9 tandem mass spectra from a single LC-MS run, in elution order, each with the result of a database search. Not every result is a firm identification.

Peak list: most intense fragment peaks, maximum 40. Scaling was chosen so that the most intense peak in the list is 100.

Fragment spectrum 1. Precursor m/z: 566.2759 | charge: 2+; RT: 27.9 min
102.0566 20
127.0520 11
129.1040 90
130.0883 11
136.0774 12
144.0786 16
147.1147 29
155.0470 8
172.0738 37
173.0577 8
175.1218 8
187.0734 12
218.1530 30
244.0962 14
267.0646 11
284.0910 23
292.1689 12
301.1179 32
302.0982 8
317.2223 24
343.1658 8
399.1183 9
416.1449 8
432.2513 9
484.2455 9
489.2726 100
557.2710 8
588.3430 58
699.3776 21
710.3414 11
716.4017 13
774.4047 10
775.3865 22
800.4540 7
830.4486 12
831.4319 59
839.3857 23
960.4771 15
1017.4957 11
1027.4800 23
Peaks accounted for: y1 at 147.1147; y2 at 218.1530; y3 at 317.2223; y4 at 432.2513; y5 at 489.2726; y6 at 588.3430; y7 at 716.4017; y8 at 831.4319; y9 at 960.4771; y10 at 1017.4957; b2 at 172.0738; b3 at 301.1179; b4 at 416.1449; y1-H2O at 129.1040; y1-NH3 at 130.0883; y7-NH3 at 699.3776; b2-NH3 at 155.0470; b3-NH3 at 284.0910; b4-NH3 at 399.1183; a2 at 144.0786; precursor-H2O²⁺ at 557.2710; int(GD) at 173.0577; int(GE) at 187.0734; int(N[+0.9840]Q) at 244.0962; int(N[+0.9840]QV) at 343.1658; immonium E at 102.0566
What it could be:
1) NGEN[+0.9840]QVGDVAK 98%
Elemental formula: C45H74N14O20
Intensity explained: 79%
Observed mass: 1130.537 Da

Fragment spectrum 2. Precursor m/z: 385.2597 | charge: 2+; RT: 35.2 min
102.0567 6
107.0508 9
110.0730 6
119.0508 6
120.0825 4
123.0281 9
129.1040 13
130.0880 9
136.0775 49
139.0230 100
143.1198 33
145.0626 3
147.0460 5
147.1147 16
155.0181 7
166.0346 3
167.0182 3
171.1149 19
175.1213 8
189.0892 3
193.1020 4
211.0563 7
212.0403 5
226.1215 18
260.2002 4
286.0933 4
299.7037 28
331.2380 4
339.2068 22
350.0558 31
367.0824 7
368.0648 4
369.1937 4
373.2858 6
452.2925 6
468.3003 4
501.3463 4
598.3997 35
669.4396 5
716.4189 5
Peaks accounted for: y1 at 147.1147; y2 at 260.2002; y3 at 373.2858; y4 at 501.3463; y5 at 598.3997; y5²⁺ at 299.7037; y6 at 669.4396; b2 at 171.1149; y1-H2O at 129.1040; y1-NH3 at 130.0880; a2 at 143.1198; int(PQI) at 339.2068; int(PQII) at 452.2925
What it could be:
1) VAPQIIK via the M+1 peak 99%
Elemental formula: C36H65N9O9
Intensity explained: 39%
Taxon: Leuconostoc gelidum
Observed mass: 768.505 Da (M+1 peak)

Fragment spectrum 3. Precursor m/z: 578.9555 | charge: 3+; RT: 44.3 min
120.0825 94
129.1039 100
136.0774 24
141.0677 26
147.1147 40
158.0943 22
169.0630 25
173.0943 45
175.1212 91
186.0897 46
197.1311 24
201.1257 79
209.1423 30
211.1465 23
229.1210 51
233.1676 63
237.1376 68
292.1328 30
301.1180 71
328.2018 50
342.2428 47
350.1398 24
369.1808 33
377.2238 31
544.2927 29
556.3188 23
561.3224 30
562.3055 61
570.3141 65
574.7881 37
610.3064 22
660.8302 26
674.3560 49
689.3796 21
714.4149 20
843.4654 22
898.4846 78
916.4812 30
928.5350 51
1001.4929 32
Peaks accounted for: y1 at 147.1147; y9 at 1001.4929; y10²⁺ at 574.7881; y11²⁺ at 610.3064; y12²⁺ at 660.8302; b2 at 186.0897; b3 at 301.1180; y1-H2O at 129.1039; b2-NH3 at 169.0630; a2 at 158.0943; immonium F at 120.0825
What it could be:
1) ANDLTAFGQLM[+15.9949]NASHK via the M+1 peak 90%
Elemental formula: C73H116N22O25S
Intensity explained: 30%
Observed mass: 1733.845 Da (M+1 peak)

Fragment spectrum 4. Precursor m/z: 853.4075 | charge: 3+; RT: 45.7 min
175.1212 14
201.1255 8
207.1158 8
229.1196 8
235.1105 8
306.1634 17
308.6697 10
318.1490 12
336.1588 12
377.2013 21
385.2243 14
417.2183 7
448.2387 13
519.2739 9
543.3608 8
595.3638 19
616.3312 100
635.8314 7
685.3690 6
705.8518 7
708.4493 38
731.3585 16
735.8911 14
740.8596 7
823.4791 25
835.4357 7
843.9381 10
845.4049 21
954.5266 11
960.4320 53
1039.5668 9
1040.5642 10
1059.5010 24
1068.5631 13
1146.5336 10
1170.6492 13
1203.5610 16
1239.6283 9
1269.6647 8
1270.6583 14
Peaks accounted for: y1 at 175.1212; y2 at 306.1634; y3 at 377.2013; y4 at 448.2387; y5 at 519.2739; y6 at 616.3312; y6²⁺ at 308.6697; y7 at 731.3585; y8 at 845.4049; y9 at 960.4320; y10 at 1059.5010; y11 at 1146.5336; y12 at 1203.5610; b3 at 385.2243; b5 at 595.3638; b6 at 708.4493; b7 at 823.4791; b8 at 954.5266; b9 at 1068.5631; b11 at 1239.6283; b14-H2O²⁺ at 740.8596; a9 at 1040.5642; int(ID-CO) at 201.1255; int(ID) at 229.1196
What it could be:
1) VREPLIDMNGNN[+0.9840]GSVDNDPAAAMR via the M+1 peak 70%
2) VREPLIDMNGNNGSVDNDPAAAMR via the M+2 peak 15%
Deamidation and a 13C precursor both add about 1 Da.
Observed mass: 2557.201 Da (M+1 peak)

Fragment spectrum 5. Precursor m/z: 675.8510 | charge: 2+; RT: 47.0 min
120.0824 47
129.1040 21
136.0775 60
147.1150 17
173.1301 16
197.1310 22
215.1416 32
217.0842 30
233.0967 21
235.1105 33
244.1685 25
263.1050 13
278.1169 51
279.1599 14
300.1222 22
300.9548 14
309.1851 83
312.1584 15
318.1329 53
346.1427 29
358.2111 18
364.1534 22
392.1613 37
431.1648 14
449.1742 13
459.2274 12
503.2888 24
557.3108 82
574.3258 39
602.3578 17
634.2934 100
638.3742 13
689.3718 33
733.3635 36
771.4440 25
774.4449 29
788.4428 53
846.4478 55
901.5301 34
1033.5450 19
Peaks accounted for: y1 at 147.1150; y6 at 634.2934; y7 at 733.3635; y8 at 846.4478; b2 at 278.1169; b3 at 392.1613; y1-H2O at 129.1040; immonium Y at 136.0775
What it could be:
1) YNNILVPMDGSK 95%
Elemental formula: C59H95N15O19S
Intensity explained: 29%
Taxon: Leuconostoc gelidum
Observed mass: 1349.687 Da
Looks chimeric with: TDTMIVMTVNPK, charge 2, m/z 675.34; its peaks: b2 at 217.0842; y2 at 244.1685; b3 at 318.1329; y3 at 358.2111; b4 at 449.1742; y6 at 689.3718; y7 at 788.4428; y8 at 901.5301

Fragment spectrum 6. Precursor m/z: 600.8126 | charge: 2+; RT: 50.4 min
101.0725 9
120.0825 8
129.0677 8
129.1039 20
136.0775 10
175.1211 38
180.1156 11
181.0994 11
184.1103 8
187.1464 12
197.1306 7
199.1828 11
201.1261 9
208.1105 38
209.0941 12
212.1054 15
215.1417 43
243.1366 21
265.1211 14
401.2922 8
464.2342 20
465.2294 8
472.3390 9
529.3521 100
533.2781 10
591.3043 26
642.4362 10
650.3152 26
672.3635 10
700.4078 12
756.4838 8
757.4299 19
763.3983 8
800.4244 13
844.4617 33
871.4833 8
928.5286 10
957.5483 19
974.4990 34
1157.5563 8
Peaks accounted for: y1 at 175.1211; y4 at 464.2342; y5 at 650.3152; y6 at 763.3983; y8 at 974.4990; b2-H2O at 208.1105; b2-NH3 at 209.0941; b5-NH3 at 533.2781; a1 at 101.0725; precursor-H2O²⁺ at 591.3043
What it could be:
1) QPPNLWSMAR via the M+1 peak 99%
Elemental formula: C53H82N16O14S
Intensity explained: 31%
Observed mass: 1199.611 Da (M+1 peak)

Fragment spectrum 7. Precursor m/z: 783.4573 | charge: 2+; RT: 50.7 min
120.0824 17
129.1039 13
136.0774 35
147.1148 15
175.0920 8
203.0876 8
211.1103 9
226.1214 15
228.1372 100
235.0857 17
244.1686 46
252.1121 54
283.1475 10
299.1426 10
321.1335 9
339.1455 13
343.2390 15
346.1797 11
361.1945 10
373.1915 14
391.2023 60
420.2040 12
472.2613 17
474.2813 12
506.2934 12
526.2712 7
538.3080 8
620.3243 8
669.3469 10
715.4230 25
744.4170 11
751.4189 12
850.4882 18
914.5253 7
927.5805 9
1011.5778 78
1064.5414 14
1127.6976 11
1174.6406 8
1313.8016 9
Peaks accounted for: y1 at 147.1148; y2 at 244.1686; y3 at 343.2390; y6 at 715.4230; y8 at 927.5805; y10 at 1127.6976; y12 at 1313.8016; b2 at 252.1121; b3 at 339.1455; b7 at 751.4189; b8 at 850.4882; b10²⁺ at 538.3080; y1-H2O at 129.1039; b2-NH3 at 235.0857; b3-H2O at 321.1335; b4-H2O at 420.2040; b6-H2O at 620.3243; int(PQF) at 373.1915; int(VPQF) at 472.2613; immonium F at 120.0824
What it could be:
1) NHSVTVLVPQFVPK via the M+1 peak 99%
Elemental formula: C73H117N19O19
Intensity explained: 44%
Observed mass: 1564.900 Da (M+1 peak)

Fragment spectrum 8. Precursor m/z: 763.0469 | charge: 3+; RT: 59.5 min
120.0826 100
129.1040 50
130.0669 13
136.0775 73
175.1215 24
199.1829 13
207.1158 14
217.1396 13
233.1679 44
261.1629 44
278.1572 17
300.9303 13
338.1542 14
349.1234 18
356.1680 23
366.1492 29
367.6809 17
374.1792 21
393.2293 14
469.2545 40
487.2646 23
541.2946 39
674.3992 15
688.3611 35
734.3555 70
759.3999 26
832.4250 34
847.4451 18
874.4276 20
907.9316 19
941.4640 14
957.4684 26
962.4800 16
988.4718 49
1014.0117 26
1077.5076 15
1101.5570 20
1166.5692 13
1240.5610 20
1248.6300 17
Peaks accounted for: y1 at 175.1215; y3 at 393.2293; y6 at 734.3555; y6²⁺ at 367.6809; y7 at 847.4451; y8 at 962.4800; y9 at 1077.5076; y10 at 1240.5610; y16²⁺ at 941.4640; immonium F at 120.0826; immonium Y at 136.0775
What it could be:
1) [+43.0058]-SFKDILDGKYDDLPEDAFR 30%
Observed mass: 2286.119 Da

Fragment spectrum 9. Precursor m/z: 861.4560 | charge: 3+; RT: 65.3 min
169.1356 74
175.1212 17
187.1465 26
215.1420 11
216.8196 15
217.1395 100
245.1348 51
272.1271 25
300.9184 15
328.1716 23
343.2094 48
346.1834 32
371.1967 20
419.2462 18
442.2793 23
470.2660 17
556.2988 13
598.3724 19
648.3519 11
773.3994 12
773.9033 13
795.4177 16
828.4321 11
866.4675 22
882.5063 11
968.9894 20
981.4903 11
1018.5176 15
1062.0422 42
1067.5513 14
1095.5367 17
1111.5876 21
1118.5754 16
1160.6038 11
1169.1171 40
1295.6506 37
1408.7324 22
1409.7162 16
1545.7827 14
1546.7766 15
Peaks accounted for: y1 at 175.1212; y3 at 419.2462; y5 at 648.3519; y6 at 795.4177; y7 at 866.4675; y8 at 981.4903; y9 at 1095.5367; y11 at 1295.6506; y12 at 1408.7324; y13 at 1545.7827; y13²⁺ at 773.3994; y16²⁺ at 968.9894; y17²⁺ at 1018.5176; y18²⁺ at 1062.0422; y19²⁺ at 1118.5754; y20²⁺ at 1169.1171; b2 at 245.1348; b3 at 346.1834; y20-NH3²⁺ at 1160.6038; b3-H2O at 328.1716; a2 at 217.1395; int(TL-CO) at 187.1465; int(TL) at 215.1420; y13²⁺ iso1 at 773.9033; y13 iso1 at 1546.7766
What it could be:
1) LMTLSVDYLHLSLNDAFQTPFR via the M+1 peak 99%
Elemental formula: C118H181N29O34S
Intensity explained: 64%
Taxon: Leuconostoc gelidum
Observed mass: 2581.346 Da (M+1 peak)

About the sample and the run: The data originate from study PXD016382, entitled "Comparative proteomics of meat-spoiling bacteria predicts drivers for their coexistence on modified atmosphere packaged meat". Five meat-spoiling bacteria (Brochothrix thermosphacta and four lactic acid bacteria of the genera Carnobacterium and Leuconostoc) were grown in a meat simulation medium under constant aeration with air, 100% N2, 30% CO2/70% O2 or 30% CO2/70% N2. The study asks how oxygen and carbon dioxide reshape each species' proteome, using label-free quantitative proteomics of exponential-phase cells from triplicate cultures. For digestion, trypsin was used. MS instrument: Q Exactive HF-X | fragmentation: HCD.